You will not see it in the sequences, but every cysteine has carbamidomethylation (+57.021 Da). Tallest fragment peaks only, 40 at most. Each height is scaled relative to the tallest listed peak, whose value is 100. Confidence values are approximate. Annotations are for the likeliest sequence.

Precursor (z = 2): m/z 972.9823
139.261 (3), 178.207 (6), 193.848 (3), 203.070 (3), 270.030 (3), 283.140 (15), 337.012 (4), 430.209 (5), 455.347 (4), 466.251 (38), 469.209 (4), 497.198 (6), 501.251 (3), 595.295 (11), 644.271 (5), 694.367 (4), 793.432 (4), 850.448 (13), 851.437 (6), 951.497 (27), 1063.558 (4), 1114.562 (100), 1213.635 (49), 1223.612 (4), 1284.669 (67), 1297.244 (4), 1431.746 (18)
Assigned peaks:
mz,ion
283.140,int. PAN
430.209,int. PANF
466.251,y4
497.198,b6-NH3
595.295,y5
644.271,b7-NH3
694.367,y6
793.432,y7
850.448,y8
951.497,y9
1114.562,y10
1213.635,y11
1284.669,y12
1431.746,y13
Best hit: SGSPANFAVYTGVVEPHGR (confidence 99%)
Modifications: none
Precursor error: +0.6 ppm

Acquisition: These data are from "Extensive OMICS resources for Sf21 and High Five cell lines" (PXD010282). The study covers Spodoptera frugiperda and Trichoplusia ni. Sample details: strain: High Five; material: cells; extract: tryptic peptides, high pH reversed-phase prefractionated; method: MaxQuant Andromeda peak list, HCD FTMS. Digest: trypsin. Charge deconvolution was applied to those fragments whose charge was readable.